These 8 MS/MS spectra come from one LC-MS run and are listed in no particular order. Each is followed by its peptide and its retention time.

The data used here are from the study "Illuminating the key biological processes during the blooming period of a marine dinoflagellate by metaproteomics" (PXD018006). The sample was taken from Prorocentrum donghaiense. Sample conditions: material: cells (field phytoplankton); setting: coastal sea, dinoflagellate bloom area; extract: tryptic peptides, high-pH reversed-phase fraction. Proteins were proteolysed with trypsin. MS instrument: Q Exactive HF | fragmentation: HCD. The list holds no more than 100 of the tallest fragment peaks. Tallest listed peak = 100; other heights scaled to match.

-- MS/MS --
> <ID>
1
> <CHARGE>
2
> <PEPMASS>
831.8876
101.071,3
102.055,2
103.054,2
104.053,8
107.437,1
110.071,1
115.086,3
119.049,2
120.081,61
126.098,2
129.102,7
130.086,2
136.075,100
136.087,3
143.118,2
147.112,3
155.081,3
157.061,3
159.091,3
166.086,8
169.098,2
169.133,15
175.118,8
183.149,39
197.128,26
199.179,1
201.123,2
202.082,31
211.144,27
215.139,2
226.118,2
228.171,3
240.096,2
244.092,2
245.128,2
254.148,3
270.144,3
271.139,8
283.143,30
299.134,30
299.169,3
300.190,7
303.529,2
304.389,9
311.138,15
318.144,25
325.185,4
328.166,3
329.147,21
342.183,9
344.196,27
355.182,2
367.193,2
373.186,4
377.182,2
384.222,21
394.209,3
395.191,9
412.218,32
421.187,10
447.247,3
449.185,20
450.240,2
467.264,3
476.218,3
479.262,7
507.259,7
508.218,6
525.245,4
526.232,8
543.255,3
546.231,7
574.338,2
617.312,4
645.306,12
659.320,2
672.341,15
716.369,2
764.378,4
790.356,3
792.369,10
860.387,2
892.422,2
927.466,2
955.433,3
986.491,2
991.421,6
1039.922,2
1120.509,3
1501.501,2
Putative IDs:
1. SNPIMPGYMPVFYF (prob. 99%)
What each peak is: 166.086 is y1 +F, 329.147 is y2 +Y, 476.218 is y3 +F, 672.341 is y5 +PV, 1120.509 is y9, 202.082 is b2 +SN, 299.134 is b3 +P, 412.218 is b4 +I, 543.255 is b5 +M, 860.387 is b8 +PGY, 991.421 is b9 +M, 311.138 is y2-H2O, 394.209 is b4-H2O, 395.191 is b4-NH3, 525.245 is b5-H2O, 526.232 is b5-NH3, 271.139 is a3, 384.222 is a4, 155.081 is int(PG), 169.133 is int(PV-CO), 183.149 is int(PI-CO), 197.128 is int(PV), 211.144 is int(PI), 245.128 is int(IM), 318.144 is int(PGY), 325.185 is int(NPI), 328.166 is int(MPV), 342.183 is int(PIM), 344.196 is int(PVF), 449.185 is int(MPGY), 507.259 is int(PVFY), 645.306 is int(PGYMPV), 659.320 is int(PIMPGY), 104.053 is immonium M, 120.081 is immonium F, 136.075 is immonium Y
Elution time: 57.1 minutes

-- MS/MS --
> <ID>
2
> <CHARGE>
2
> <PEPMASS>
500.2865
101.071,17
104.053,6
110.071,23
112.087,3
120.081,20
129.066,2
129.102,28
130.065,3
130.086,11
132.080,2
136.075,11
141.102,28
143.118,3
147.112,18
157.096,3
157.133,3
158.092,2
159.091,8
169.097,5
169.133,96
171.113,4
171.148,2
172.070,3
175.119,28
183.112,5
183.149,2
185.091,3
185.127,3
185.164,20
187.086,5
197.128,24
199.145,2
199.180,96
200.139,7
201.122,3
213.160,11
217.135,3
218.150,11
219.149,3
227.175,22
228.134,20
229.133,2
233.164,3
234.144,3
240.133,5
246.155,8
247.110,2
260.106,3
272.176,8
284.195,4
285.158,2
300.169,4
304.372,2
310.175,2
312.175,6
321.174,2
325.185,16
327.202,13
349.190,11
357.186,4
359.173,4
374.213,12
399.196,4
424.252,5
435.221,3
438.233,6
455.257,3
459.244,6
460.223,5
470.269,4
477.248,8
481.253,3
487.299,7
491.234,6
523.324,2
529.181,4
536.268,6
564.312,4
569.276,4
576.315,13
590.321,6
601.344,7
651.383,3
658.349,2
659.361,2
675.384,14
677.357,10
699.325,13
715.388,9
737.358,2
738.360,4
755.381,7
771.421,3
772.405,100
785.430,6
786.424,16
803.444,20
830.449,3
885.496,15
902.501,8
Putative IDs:
1. PVQVVQMAK (prob. 99%)
What each peak is: 147.112 is y1 +K, 218.150 is y2 +A, 349.190 is y3 +M, 477.248 is y4 +Q, 576.315 is y5 +V, 675.384 is y6 +V, 803.444 is y7 +Q, 902.501 is y8 +V, 197.128 is b2 +PV, 325.185 is b3 +Q, 424.252 is b4 +V, 523.324 is b5 +V, 651.383 is b6 +Q, 129.102 is y1-H2O, 130.086 is y1-NH3, 200.139 is y2-H2O, 201.122 is y2-NH3, 460.223 is y4-NH3, 786.424 is y7-NH3, 169.133 is a2, 327.202 is int(VQV), 359.173 is int(VQM), 455.257 is int(QVVQ), 101.071 is immonium Q, 104.053 is immonium M
Elution time: 23.1 minutes

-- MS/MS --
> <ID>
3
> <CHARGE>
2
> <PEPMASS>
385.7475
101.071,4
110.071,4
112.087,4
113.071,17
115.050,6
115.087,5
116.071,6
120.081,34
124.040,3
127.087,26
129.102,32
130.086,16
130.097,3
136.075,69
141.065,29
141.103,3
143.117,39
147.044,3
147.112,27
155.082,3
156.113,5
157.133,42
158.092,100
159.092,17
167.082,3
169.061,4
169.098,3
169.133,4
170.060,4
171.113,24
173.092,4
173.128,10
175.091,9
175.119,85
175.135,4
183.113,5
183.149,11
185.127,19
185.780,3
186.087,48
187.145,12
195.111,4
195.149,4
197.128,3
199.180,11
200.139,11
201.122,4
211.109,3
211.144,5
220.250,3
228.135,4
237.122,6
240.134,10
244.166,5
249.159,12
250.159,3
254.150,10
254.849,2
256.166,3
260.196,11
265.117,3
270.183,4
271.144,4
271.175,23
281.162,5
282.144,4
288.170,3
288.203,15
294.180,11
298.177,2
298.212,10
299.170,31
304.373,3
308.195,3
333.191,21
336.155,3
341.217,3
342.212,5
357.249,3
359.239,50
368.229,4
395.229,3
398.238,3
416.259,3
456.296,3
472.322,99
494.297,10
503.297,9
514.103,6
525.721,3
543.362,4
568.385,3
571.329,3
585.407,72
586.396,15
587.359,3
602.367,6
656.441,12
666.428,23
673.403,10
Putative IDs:
1. [Carbamyl]-AALALLR (prob. 85%)
2. something unlisted (prob. 15%)
What each peak is: 175.119 is y1 +R, 288.203 is y2 +L, 472.322 is y4 +AL, 585.407 is y5 +L, 656.441 is y6 +A, 115.050 is b1 +[Carbamyl]-A, 186.087 is b2 +A, 299.170 is b3 +L, 568.385 is y5-NH3, 281.162 is b3-H2O, 158.092 is a2, 271.175 is a3, 256.166 is int(ALA), 298.212 is int(LAL), 112.087 is immonium R-NH3
Elution time: 31.0 minutes

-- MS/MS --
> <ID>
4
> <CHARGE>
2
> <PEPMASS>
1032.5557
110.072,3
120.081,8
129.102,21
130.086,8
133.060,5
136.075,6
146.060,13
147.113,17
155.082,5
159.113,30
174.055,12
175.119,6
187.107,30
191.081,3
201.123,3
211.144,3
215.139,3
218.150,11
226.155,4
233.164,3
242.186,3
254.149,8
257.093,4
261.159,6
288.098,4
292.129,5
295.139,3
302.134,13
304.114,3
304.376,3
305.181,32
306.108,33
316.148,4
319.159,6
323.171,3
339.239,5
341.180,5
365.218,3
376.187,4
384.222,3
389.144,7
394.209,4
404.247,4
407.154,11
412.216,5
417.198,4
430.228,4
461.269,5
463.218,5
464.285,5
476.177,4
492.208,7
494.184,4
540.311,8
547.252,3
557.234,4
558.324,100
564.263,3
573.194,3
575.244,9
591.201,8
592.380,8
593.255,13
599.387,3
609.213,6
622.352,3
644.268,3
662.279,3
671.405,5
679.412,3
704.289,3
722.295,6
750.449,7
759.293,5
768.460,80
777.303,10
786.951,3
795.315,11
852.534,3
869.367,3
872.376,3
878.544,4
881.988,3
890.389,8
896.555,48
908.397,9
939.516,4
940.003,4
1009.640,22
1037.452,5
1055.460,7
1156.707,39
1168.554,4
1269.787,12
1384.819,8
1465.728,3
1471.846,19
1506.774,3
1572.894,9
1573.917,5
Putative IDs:
1. SVDW[Trp->Kynurenin]TSDIFIKPLPGVSAK (prob. 90%)
What each peak is: 147.113 is y1 +K, 218.150 is y2 +A, 305.181 is y3 +S, 404.247 is y4 +V, 461.269 is y5 +G, 558.324 is y6 +P, 671.405 is y7 +L, 768.460 is y8 +P, 896.555 is y9 +K, 1009.640 is y10 +I, 1156.707 is y11 +F, 1269.787 is y12 +I, 1384.819 is y13 +D, 1471.846 is y14 +S, 1572.894 is y15 +T, 786.951 is y15++, 881.988 is y16++ +W[Trp->Kynurenin], 187.107 is b2 +SV, 302.134 is b3 +D, 492.208 is b4 +W[Trp->Kynurenin], 593.255 is b5 +T, 795.315 is b7 +SD, 908.397 is b8 +I, 1055.460 is b9 +F, 1168.554 is b10 +I, 1506.774 is b13 +KPL, 129.102 is y1-H2O, 130.086 is y1-NH3, 201.123 is y2-NH3, 540.311 is y6-H2O, 750.449 is y8-H2O, 878.544 is y9-H2O, 575.244 is b5-H2O, 662.279 is b6-H2O, 777.303 is b7-H2O, 890.389 is b8-H2O, 1037.452 is b9-H2O, 159.113 is a2, 155.082 is int(PG), 211.144 is int(PL), 226.155 is int(KP), 233.164 is int(IF-CO), 242.186 is int(IK), 254.149 is int(PGV), 261.159 is int(IF), 292.129 is int(W[Trp->Kynurenin]T), 304.114 is int(TSD), 306.108 is int(DW[Trp->Kynurenin]), 316.148 is int(SDI), 339.239 is int(IKP), 341.180 is int(PGVS), 365.218 is int(PLPG), 376.187 is int(DIF), 389.144 is int(DW[Trp->Kynurenin]T-H2O), 407.154 is int(DW[Trp->Kynurenin]T), 412.216 is int(PGVSA), 417.198 is int(TSDI), 463.218 is int(SDIF), 464.285 is int(PLPGV), 494.184 is int(DW[Trp->Kynurenin]TS), 120.081 is immonium F
Elution time: 46.1 minutes

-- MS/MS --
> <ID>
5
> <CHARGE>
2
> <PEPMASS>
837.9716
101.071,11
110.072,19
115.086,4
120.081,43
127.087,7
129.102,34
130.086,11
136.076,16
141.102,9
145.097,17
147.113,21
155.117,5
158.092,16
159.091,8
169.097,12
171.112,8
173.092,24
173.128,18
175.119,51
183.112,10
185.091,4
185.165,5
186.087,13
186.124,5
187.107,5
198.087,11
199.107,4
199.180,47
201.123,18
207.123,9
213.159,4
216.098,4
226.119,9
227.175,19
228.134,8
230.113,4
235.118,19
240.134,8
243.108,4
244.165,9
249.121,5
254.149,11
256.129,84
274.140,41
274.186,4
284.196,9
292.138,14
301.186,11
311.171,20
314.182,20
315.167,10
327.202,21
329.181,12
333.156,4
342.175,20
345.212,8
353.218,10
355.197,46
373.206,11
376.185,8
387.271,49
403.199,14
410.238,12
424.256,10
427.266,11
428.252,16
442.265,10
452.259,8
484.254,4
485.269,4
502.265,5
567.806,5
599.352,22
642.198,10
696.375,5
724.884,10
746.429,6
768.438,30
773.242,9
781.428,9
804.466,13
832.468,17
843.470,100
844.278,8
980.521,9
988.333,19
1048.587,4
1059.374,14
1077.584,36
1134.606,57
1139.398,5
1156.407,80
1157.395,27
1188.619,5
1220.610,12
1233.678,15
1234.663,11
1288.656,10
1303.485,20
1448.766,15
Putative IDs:
1. IIGSAVGPHPFPDIVR (prob. 99%)
What each peak is: 175.119 is y1 +R, 274.186 is y2 +V, 387.271 is y3 +I, 599.352 is y5 +PD, 843.470 is y7 +PF, 1077.584 is y9 +PH, 1134.606 is y10 +G, 567.806 is y10++, 1233.678 is y11 +V, 696.375 is y13++ +SA, 1448.766 is y14 +G, 724.884 is y14++, 781.428 is y15++ +I, 227.175 is b2 +II, 284.196 is b3 +G, 442.265 is b5 +SA, 832.468 is b9, 158.092 is y1-NH3, 485.269 is y4-NH3, 353.218 is b4-H2O, 424.256 is b5-H2O, 199.180 is a2, 198.087 is int(GSA-H2O), 216.098 is int(GSA), 228.134 is int(AVG), 254.149 is int(VGP), 292.138 is int(GPH), 315.167 is int(GSAV), 329.181 is int(IGSA), 110.072 is immonium H, 120.081 is immonium F
Elution time: 39.5 minutes

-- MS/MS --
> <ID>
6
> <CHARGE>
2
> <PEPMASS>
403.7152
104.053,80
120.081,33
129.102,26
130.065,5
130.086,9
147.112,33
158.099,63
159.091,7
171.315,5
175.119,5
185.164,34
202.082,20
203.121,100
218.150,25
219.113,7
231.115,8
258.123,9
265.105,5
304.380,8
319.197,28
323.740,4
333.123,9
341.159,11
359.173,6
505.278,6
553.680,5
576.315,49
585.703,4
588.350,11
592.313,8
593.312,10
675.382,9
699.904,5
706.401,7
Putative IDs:
1. MVAWTAK (prob. 99%)
What each peak is: 147.112 is y1 +K, 218.150 is y2 +A, 319.197 is y3 +T, 505.278 is y4 +W, 576.315 is y5 +A, 675.382 is y6 +V, 231.115 is b2 +MV, 129.102 is y1-H2O, 130.086 is y1-NH3, 203.121 is a2, 258.123 is int(AW), 341.159 is int(AWT-H2O), 359.173 is int(AWT), 104.053 is immonium M, 159.091 is immonium W
Elution time: 24.4 minutes

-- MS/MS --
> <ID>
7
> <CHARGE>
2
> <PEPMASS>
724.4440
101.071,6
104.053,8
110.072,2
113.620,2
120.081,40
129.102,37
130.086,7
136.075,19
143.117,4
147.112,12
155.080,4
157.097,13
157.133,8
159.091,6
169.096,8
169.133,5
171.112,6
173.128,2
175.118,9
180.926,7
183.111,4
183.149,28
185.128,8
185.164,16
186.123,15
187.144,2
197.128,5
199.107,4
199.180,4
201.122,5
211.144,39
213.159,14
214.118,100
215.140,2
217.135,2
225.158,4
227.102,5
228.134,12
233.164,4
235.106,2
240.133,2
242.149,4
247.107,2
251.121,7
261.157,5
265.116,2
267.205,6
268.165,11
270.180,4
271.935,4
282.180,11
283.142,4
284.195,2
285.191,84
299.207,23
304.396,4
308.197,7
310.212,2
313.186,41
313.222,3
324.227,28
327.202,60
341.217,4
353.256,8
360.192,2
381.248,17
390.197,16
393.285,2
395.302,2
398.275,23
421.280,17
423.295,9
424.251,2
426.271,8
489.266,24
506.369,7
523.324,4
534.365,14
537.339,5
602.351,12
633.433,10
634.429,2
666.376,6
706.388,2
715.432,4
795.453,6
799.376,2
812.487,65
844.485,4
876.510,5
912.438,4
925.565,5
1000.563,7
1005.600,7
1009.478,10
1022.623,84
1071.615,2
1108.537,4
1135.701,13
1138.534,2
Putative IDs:
1. VGGVLPLPLIVNEK (prob. 99%)
What each peak is: 147.112 is y1 +K, 390.197 is y3 +NE, 489.266 is y4 +V, 602.351 is y5 +I, 715.432 is y6 +L, 812.487 is y7 +P, 925.565 is y8 +L, 1022.623 is y9 +P, 1135.701 is y10 +L, 157.097 is b2 +VG, 214.118 is b3 +G, 313.186 is b4 +V, 426.271 is b5 +L, 523.324 is b6 +P, 130.086 is y1-NH3, 795.453 is y7-NH3, 1005.600 is y9-NH3, 129.102 is a2, 186.123 is a3, 285.191 is a4, 398.275 is a5, 270.180 is int(GVL), 308.197 is int(PLP), 310.212 is int(VLP), 324.227 is int(LPL), 327.202 is int(IVN), 421.280 is int(LPLP), 423.295 is int(VLPL), 534.365 is int(PLPLI), 537.339 is int(PLIVN), 633.433 is int(PLPLIV), 666.376 is int(PLIVNE)
Elution time: 49.8 minutes

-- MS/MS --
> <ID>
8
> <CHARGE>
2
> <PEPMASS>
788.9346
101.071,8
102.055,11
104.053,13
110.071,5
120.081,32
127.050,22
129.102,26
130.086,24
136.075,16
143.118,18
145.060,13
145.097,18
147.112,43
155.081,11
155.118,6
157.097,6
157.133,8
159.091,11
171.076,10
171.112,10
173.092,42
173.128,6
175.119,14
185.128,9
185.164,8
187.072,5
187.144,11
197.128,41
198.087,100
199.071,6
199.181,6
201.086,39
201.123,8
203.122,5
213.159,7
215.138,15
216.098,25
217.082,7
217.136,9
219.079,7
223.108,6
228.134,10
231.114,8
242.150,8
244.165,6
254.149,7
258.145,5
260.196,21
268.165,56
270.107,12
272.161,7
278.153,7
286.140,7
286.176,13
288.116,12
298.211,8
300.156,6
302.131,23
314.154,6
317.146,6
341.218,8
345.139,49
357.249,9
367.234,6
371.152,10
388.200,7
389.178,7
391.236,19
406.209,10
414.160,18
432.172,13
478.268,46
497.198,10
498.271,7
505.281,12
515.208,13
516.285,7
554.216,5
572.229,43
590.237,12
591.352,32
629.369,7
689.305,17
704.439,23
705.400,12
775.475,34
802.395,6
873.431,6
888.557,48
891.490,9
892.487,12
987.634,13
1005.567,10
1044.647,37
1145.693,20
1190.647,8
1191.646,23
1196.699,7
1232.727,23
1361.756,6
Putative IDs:
1. [Carbamyl]-TAESTGVLAILSMIK (prob. 90%)
What each peak is: 147.112 is y1 +K, 260.196 is y2 +I, 391.236 is y3 +M, 478.268 is y4 +S, 591.352 is y5 +L, 704.439 is y6 +I, 775.475 is y7 +A, 888.557 is y8 +L, 987.634 is y9 +V, 1044.647 is y10 +G, 1145.693 is y11 +T, 1232.727 is y12 +S, 1361.756 is y13 +E, 145.060 is b1 +[Carbamyl]-T, 216.098 is b2 +A, 345.139 is b3 +E, 432.172 is b4 +S, 590.237 is b6 +TG, 689.305 is b7 +V, 802.395 is b8 +L, 873.431 is b9 +A, 129.102 is y1-H2O, 130.086 is y1-NH3, 198.087 is b2-H2O, 414.160 is b4-H2O, 515.208 is b5-H2O, 572.229 is b6-H2O, 317.146 is a3, 157.097 is int(GV), 157.133 is int(LA-CO), 173.092 is int(AE-CO), 173.128 is int(LS-CO), 185.128 is int(LA), 185.164 is int(VL-CO), 199.071 is int(ES-H2O), 201.086 is int(AE), 201.123 is int(LS), 213.159 is int(VL), 217.082 is int(ES), 219.079 is int(SM), 258.145 is int(TGV), 270.107 is int(AES-H2O), 288.116 is int(AES), 298.211 is int(LAI), 341.218 is int(GVLA), 102.055 is immonium E, 104.053 is immonium M
Elution time: 57.5 minutes